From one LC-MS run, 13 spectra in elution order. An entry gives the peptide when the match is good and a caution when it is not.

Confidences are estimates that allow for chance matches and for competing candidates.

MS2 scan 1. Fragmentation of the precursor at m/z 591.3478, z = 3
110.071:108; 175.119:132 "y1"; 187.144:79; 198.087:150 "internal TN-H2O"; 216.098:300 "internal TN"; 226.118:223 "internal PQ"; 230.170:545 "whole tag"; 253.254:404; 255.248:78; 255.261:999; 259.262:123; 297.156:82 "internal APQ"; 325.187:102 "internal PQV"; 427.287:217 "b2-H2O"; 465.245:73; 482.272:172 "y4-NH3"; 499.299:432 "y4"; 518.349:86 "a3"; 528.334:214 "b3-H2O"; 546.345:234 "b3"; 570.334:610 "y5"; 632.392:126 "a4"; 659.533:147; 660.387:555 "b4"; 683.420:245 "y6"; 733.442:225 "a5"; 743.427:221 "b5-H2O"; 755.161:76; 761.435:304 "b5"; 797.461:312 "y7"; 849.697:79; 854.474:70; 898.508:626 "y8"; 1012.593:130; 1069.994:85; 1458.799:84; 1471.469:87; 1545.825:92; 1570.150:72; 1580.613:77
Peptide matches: {"K(tmt)STNTLTNIAPQVR": 0.95}
Modified residues: a TMT 6/10/11-plex tag on K1; Organism: Mytilus galloprovincialis

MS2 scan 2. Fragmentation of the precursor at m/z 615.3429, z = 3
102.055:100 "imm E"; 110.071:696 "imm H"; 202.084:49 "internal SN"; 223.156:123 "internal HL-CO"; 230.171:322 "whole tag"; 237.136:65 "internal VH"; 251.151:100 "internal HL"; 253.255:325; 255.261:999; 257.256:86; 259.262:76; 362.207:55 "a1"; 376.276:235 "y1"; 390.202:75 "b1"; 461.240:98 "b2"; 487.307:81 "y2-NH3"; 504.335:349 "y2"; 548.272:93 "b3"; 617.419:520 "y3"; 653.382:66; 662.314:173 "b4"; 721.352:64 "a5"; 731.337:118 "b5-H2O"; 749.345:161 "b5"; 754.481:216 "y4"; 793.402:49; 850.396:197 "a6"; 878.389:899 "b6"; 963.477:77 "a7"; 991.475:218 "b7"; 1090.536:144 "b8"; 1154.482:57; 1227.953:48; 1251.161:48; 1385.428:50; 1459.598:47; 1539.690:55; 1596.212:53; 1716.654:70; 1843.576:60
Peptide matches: {"(tmt)-C(cam)ASNSEIVHLQK(tmt)": 0.99}
Modified residues: a TMT 6/10/11-plex tag on the N-terminus, carbamidomethylation on C1 and a TMT 6/10/11-plex tag on K12

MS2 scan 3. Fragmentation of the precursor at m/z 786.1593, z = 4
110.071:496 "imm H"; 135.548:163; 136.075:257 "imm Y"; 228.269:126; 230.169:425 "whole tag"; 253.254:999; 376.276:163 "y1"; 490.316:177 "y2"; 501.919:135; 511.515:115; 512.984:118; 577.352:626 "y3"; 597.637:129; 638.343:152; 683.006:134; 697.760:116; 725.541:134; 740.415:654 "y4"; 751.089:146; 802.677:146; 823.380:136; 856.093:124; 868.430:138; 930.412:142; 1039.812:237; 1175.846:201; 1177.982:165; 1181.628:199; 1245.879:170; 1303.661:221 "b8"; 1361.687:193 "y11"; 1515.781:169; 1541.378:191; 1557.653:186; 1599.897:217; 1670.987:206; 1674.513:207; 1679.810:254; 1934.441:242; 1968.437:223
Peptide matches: {"(tmt)-K(tmt)DC(cam)PSGAELVYTGQAGGNHYSNK(tmt) selected as M+1": 0.90}
Modified residues: a TMT 6/10/11-plex tag on the N-terminus, a TMT 6/10/11-plex tag on K1, carbamidomethylation on C3 and a TMT 6/10/11-plex tag on K23; Organism: Mytilus galloprovincialis

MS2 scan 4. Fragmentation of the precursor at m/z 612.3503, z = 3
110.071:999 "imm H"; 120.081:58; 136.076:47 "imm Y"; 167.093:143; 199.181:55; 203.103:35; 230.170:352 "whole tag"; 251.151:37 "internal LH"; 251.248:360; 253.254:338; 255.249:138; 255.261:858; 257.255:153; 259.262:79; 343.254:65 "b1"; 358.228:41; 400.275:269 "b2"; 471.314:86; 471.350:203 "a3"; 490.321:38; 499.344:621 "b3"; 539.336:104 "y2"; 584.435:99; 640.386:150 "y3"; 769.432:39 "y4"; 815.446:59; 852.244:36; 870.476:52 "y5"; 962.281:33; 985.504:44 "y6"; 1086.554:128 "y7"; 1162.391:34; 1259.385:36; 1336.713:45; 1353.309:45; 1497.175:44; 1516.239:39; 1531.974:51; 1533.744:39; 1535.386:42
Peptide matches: {"(tmt)-IGVLHTDTETK(tmt)Y": 0.99}
Modified residues: a TMT 6/10/11-plex tag on the N-terminus and a TMT 6/10/11-plex tag on K11

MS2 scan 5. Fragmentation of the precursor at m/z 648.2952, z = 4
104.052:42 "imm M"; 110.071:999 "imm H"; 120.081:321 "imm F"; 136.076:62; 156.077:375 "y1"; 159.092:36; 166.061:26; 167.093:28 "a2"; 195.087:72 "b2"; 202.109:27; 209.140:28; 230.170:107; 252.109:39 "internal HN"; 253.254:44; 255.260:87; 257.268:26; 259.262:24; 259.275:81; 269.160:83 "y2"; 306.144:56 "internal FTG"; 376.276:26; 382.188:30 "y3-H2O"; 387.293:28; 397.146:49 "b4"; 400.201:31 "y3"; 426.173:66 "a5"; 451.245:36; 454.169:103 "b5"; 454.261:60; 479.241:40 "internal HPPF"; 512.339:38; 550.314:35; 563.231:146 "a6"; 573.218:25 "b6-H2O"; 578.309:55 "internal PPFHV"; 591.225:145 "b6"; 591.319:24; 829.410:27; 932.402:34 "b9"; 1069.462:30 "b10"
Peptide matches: {"HGSDGHPPFHVHNMSTFTGFMLH": 0.90}
Modified residues: none; Organism: Mytilus galloprovincialis

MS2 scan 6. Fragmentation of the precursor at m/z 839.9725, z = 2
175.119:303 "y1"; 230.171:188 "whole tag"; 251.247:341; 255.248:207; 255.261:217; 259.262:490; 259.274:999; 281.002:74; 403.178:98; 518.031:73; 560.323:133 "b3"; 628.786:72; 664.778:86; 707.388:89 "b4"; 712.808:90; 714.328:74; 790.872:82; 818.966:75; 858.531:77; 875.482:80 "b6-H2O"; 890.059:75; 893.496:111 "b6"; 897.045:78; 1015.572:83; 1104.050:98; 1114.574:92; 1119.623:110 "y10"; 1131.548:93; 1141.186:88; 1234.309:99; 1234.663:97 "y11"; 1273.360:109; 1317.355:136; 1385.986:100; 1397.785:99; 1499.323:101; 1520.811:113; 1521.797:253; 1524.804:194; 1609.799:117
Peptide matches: {"SK(tmt)DFVSVLVANDR": 0.85, "something else": 0.15}
Modified residues: a TMT 6/10/11-plex tag on K2; Organism: Mytilus galloprovincialis

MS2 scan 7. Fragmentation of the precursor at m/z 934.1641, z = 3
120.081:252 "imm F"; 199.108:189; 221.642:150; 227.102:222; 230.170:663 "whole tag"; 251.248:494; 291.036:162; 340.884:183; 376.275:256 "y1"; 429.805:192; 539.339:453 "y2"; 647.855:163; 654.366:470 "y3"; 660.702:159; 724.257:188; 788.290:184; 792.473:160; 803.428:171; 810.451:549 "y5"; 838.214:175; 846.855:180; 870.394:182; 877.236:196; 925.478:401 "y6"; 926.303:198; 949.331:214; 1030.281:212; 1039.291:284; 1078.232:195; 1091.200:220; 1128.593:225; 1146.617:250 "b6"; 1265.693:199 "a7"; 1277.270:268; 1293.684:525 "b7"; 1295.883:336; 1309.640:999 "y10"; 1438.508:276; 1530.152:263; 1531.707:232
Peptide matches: {"(tmt)-DK(tmt)PDMTFVVPESAN(deam)GVDYK(tmt)": 0.85, "something else": 0.15}
Modified residues: a TMT 6/10/11-plex tag on the N-terminus, a TMT 6/10/11-plex tag on K2, deamidation on N14 and a TMT 6/10/11-plex tag on K19; Organism: Mytilus galloprovincialis

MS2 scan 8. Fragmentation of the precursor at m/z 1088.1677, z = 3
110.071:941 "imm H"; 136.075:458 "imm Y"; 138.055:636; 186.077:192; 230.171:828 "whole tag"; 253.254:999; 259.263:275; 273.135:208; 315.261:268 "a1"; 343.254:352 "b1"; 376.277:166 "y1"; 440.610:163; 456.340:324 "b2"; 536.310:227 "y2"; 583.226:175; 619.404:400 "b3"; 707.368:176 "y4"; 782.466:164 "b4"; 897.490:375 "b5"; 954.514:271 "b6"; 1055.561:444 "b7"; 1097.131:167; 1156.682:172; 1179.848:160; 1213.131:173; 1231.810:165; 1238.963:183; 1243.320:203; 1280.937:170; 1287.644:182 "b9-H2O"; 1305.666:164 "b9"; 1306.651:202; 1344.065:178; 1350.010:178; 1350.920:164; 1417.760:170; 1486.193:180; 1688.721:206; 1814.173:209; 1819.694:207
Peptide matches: {"(tmt)-IIYYDGTYSVHYGC(cam)FGADEN(deam)GNC(cam)K(tmt)": 0.90}
Modified residues: a TMT 6/10/11-plex tag on the N-terminus, carbamidomethylation on C14, deamidation on N20, carbamidomethylation on C23 and a TMT 6/10/11-plex tag on K24; Organism: Mytilus galloprovincialis

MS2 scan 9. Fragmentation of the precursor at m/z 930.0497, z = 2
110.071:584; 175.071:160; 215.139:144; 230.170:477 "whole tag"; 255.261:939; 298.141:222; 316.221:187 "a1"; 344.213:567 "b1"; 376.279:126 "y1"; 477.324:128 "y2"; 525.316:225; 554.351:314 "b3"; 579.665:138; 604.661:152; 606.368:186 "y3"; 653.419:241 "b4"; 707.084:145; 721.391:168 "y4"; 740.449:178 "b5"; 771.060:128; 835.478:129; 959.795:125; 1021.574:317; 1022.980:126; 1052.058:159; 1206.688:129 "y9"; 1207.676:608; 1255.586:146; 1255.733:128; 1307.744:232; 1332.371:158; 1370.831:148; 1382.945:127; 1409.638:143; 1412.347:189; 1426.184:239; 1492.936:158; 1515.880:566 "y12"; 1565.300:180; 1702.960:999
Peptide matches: {"(tmt)-NPLVSVSVLDETK(tmt)": 0.99}
Modified residues: a TMT 6/10/11-plex tag on the N-terminus and a TMT 6/10/11-plex tag on K13; Organism: Mytilus galloprovincialis

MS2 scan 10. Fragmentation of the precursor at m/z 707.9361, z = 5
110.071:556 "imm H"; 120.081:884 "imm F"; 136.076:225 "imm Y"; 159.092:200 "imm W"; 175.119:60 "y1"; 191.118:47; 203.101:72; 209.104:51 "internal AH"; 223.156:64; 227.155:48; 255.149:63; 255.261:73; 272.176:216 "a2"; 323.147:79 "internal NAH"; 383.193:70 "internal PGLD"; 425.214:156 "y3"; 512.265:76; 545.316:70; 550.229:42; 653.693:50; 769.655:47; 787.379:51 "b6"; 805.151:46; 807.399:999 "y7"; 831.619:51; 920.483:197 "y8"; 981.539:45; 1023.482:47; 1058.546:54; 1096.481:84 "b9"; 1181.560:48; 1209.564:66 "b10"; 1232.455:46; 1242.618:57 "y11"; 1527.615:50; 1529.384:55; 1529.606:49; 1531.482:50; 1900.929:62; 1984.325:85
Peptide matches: {"WIDTDRDGHINGNEFAAFYANAHIPGLDYSR": 0.90}
Modified residues: none

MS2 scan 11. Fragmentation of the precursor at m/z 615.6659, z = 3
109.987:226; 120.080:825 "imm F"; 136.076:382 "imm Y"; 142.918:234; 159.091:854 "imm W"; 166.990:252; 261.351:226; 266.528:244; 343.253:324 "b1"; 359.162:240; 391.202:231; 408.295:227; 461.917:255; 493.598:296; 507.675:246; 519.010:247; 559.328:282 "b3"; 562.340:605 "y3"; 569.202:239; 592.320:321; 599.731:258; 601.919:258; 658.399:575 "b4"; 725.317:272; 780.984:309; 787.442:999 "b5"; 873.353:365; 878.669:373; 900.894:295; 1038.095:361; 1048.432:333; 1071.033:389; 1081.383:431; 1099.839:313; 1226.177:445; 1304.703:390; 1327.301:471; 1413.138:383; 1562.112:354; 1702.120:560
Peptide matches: {"(tmt)-IDTVEWFYGEK(tmt)": 0.98}
Modified residues: a TMT 6/10/11-plex tag on the N-terminus and a TMT 6/10/11-plex tag on K11; Organism: Mytilus galloprovincialis

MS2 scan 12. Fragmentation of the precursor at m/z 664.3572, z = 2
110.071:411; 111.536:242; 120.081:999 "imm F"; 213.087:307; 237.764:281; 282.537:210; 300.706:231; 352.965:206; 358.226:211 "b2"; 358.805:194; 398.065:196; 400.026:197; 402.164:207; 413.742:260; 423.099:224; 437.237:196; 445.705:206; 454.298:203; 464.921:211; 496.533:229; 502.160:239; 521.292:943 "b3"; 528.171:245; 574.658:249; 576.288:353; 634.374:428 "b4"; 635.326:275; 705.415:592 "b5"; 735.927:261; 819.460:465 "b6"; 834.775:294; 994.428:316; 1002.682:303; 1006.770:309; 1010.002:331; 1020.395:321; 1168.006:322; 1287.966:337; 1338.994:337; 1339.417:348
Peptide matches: {"(tmt)-GAYLANFETI": 0.85, "(tmt)-GAYLANFETL": 0.10}
The sequence fits with Ile and with Leu.
Modified residues: a TMT 6/10/11-plex tag on the N-terminus

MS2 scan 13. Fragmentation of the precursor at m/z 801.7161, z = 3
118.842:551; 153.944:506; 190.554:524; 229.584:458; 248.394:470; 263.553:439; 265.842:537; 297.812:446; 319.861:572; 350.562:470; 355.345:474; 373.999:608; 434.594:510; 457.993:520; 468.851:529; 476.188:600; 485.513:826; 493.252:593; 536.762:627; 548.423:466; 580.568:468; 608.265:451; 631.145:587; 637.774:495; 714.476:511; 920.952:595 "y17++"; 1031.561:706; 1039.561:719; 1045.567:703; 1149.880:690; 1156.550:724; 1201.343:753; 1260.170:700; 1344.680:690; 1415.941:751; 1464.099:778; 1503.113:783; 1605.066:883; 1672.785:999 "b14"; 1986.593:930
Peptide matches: {"(tmt)-EGFGTASGEHWLGNDFIHSI": 0.45, "something else": 0.55}

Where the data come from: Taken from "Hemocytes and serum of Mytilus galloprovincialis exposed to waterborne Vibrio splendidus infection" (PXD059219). organism=Mytilus galloprovincialis. Mediterranean mussels were challenged with waterborne Vibrio splendidus for 24 hours and hemolymph proteomes were compared with unchallenged controls. Hemocytes and serum were analysed separately, each as a TMT 10-plex of 5 control and 5 infected pools, fractionated into 8 high-pH fractions. Digestion of the proteins employed trypsin. The data come from LTQ Orbitrap Elite.